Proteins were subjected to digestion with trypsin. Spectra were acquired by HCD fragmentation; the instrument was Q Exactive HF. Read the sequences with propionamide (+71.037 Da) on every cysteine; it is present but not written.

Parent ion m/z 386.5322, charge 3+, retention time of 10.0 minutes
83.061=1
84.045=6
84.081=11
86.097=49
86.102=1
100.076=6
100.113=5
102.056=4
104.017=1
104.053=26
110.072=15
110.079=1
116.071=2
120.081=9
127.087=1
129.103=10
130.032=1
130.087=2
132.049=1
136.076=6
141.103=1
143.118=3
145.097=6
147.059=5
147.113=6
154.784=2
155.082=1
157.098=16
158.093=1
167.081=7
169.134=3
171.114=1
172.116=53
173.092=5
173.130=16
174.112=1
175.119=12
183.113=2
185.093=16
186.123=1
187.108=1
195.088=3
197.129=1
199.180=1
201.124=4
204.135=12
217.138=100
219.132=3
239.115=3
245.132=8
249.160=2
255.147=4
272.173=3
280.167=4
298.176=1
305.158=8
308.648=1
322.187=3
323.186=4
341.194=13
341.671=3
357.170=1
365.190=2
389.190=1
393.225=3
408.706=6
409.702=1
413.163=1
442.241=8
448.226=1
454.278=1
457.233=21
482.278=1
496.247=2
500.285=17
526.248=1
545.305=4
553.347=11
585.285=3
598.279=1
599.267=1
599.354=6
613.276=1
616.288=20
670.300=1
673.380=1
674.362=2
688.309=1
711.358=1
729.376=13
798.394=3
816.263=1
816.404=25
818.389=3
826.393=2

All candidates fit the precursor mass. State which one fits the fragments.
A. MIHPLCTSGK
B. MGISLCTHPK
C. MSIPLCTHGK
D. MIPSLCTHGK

D
b and y ions matched: 4 for A, 3 for B, 8 for C and 12 for D.

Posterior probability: 99%
Fragment assignments:
y1 147.113
y2 204.135
y3 341.194
y4 442.241
y5 616.288
y5++ 308.648
y6 729.376
y6++ 365.190
y7 816.404
y7++ 408.706
y8++ 457.233
y8+++ 305.158
b2 245.132
y1-H2O 129.103
y1-NH3 130.087
y2-H2O 186.123
y2-NH3 187.108
y3-H2O 323.186
y5-H2O 598.279
y5-NH3 599.267
y6-H2O 711.358
y7-H2O 798.394
y8-H2O++ 448.226
a2 217.138
int. PS-CO 157.098
int. PS-H2O 167.081
int. SL-CO 173.130
int. SL-H2O 183.113
int. PS 185.093
int. HG 195.088
int. SL 201.124
int. TH 239.115
int. IPS-H2O 280.167
int. IPS 298.176
int. CTH 413.163
int. LCTH 526.248
imm. K-NH3 84.081
imm. L/I 86.097
imm. M 104.053
imm. H 110.072